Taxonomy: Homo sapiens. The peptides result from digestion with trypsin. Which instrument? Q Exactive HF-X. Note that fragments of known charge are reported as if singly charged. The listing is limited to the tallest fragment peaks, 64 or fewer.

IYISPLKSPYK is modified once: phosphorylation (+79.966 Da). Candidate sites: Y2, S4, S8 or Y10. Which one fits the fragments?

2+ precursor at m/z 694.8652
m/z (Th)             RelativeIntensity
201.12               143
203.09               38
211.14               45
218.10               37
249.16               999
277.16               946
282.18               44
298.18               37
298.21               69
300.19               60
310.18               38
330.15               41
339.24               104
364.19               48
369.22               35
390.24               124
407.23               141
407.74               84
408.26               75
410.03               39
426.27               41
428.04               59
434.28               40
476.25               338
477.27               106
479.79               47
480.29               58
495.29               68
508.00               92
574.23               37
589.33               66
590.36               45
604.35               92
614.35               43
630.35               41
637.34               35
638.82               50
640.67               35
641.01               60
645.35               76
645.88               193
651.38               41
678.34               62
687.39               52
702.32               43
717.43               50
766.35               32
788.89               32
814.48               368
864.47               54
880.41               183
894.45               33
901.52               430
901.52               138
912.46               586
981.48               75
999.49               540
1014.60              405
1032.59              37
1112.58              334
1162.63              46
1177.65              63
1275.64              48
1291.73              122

site: S8 | peptide: IYISPLKS(+79.97)PYK. Take y2+ at 310.18 and y3+ at 407.23: this evidence fits S8 and not Y10. Modification at S8 explains b7++ at 408.26, b4+ at 477.27 and y7+ at 912.46; modification at S4 does not. The ion evidence from b2+ at 277.16, y7+ at 912.46 and y8+ at 999.49 matches a modified S8 and not a modification on Y2.

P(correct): 0.99
Fragment matches: 310.18 = y2+, 407.23 = y3+, 574.23 = y4+, 702.32 = y5+, 912.46 = y7+, 999.49 = y8+, 1112.58 = y9+, 1275.64 = y10+, 277.16 = b2+, 390.24 = b3+, 477.27 = b4+, 408.26 = b7++, 476.25 = y4-H3PO4+, 604.35 = y5-H3PO4+, 717.43 = y6-H3PO4+, 814.48 = y7-H3PO4+, 894.45 = y7-H2O+, 407.74 = y7-H3PO4++, 901.52 = y8-H3PO4+, 981.48 = y8-H2O+, 1014.60 = y9-H3PO4+, 589.33 = y10-H3PO4++, 249.16 = a2+, 645.88 = precursor-H3PO4++, 201.12 = IS internal, 211.14 = PL internal, 298.18 = ISP internal, 339.24 = PLK internal, 364.19 = YIS internal, 426.27 = SPLK internal, 766.35 = PLKS(+79.97)PY internal